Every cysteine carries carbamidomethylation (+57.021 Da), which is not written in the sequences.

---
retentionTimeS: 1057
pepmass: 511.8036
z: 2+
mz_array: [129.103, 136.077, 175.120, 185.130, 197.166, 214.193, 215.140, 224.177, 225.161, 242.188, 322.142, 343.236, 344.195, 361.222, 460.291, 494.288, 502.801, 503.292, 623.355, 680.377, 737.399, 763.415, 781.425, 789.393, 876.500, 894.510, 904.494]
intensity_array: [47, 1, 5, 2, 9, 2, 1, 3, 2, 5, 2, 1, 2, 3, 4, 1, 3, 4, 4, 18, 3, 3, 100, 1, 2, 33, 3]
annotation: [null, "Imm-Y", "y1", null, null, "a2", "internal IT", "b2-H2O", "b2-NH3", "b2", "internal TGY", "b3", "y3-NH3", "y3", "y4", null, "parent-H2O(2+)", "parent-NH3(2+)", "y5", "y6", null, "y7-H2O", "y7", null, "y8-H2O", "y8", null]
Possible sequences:
- KITGYVSVR [almost certain, 99%]
PTMs: none
Formula: C46H79N13O13
Theoretical neutral mass: 1021.5920 Da
Error: +0.6 ppm
Share of listed intensity explained: 75%
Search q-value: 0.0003
Protein match: Cytochrome c biogenesis protein (KsCSTR_15050, Q1Q1G8)
Protein positions: 157-165
Organism: Kuenenia stuttgartiensis
Observed mass: 1021.593 Da

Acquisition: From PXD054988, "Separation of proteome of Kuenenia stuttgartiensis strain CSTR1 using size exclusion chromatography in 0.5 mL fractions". The sample comes from Candidatus Kuenenia stuttgartensis. Recorded for this sample: run type: fraction series; strain: CSTR1; material: cell extract; extract: size exclusion fraction F3 (0.5 mL); fraction: F3. The proteins were cleaved with trypsin. Precursors were fragmented using HCD; instrument: Orbitrap Fusion.